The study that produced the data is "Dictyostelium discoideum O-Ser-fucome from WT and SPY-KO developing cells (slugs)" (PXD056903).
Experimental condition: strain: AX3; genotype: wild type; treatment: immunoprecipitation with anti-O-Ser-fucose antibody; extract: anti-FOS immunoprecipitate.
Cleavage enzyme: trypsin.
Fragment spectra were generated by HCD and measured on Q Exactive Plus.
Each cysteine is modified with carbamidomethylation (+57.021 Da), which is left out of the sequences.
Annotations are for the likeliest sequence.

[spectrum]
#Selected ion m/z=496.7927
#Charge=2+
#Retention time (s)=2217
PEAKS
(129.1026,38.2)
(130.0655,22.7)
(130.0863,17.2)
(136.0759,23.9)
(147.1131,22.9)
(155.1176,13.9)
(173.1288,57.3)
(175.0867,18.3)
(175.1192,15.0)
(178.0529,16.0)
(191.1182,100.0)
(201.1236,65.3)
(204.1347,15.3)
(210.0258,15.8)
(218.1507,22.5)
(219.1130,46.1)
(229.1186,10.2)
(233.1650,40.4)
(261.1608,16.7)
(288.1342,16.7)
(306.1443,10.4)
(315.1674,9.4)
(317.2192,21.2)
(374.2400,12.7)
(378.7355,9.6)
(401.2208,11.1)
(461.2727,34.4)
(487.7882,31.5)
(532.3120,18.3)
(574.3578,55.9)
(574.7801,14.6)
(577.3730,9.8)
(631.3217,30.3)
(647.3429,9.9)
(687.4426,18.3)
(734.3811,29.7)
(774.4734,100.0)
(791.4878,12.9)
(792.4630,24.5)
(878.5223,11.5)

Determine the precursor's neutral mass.
Applying (m/z − 1.00728) × 2 yields 991.571 Da.

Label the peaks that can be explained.
y1 147.11, y2 218.15, y3 317.22, y4 374.24, y5 461.27, y6 574.36, y7 687.44, y8 774.47, b2 219.11, b3 306.14, b5 532.31, y1-H2O 129.10, y1-NH3 130.09, y2-NH3 201.12, y8-H2O(2+) 378.74, b3-H2O 288.13, b4-H2O 401.22, a2 191.12, prec-H2O(2+) 487.79, SGVA internal 315.17

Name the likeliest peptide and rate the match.
AFSILSGVAK
Confidence: 99%

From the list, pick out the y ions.
y1, y2, y3, y4, y5, y6, y7 and y8.

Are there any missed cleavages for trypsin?
None present.

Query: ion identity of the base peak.
For m/z 191.1182, the assignment is a2: the first 2 residues (AF), charge 1+, minus CO.